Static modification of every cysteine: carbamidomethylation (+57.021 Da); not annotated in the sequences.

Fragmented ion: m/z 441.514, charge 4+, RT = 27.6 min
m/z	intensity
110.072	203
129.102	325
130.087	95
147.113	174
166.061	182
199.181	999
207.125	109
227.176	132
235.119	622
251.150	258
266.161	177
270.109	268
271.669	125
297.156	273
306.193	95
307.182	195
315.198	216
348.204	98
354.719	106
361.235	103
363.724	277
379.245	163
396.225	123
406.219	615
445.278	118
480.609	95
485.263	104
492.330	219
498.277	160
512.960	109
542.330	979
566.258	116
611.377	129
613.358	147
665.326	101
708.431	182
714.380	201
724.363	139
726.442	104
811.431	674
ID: LIPHLHKLPGDPAQVK
Confidence: 90%
Modified residues: none; Formula: C82H135N23O20; Calculated monoisotopic mass: 1762.0254 Da
Peaks accounted for: 147.113: y1; 445.278: y4; 542.330: y5; 271.669: y5(2+); 714.380: y7; 811.431: y8; 406.219: y8(2+); 480.609: y13(3+); 512.960: y14(3+); 227.176: b2; 129.102: y1-H2O; 130.087: y1-NH3; 199.181: a2; 207.125: internal-PH-CO; 235.119: internal-PH; 251.150: internal-HL; 266.161: internal-HK; 270.109: internal-PGD; 297.156: internal-PAQ; 348.204: internal-IPH; 379.245: internal-LHK; 396.225: internal-PAQV; 485.263: internal-PHLH; 492.330: internal-LHKL; 566.258: internal-PGDPAQ; 613.358: internal-PHLHK; 726.442: internal-PHLHKL; 110.072: imm(H)

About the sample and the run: Recorded for this sample: run type: standard. The peptide ions were fragmented by HCD. Origin: chemical peptide synthesis.